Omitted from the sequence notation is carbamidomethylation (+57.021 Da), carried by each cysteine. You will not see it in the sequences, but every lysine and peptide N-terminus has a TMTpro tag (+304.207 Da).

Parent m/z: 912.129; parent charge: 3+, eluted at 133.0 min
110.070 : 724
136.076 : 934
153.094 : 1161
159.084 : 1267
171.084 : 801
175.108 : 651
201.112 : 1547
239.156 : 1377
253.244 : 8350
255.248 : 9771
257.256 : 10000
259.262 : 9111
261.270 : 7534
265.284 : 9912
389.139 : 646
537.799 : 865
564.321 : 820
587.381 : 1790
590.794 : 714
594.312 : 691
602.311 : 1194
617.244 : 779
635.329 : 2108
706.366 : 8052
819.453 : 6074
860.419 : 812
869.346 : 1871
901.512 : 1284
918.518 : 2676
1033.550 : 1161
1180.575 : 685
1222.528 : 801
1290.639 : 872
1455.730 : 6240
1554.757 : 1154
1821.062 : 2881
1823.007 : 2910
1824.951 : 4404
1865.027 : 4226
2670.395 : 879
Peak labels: 869.346: y7, 1455.730: y10 +PGK, 635.329: b4, 706.366: b5 +A, 819.453: b6 +I, 918.518: b7 +V, 1033.550: b8 +D, 1180.575: b9 +M(+15.99), 587.381: PGK internal, 617.244: PMCVE internal
Possible identities: {"SGDAAIVDM(+15.99)VPGKPMCVESF": "high, 90%"}
PTMs: oxidation on M9; Calculated mass: 2733.3673 Da; Explained intensity: 26%; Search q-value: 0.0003; Observed mass: 2733.365 Da

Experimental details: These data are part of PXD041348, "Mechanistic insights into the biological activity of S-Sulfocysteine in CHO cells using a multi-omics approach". The biological material was derived from Cricetulus griseus. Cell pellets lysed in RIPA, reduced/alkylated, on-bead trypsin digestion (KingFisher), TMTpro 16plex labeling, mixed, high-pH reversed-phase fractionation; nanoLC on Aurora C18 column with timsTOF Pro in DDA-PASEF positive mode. Enzyme: trypsin. Instrument: timsTOF Pro.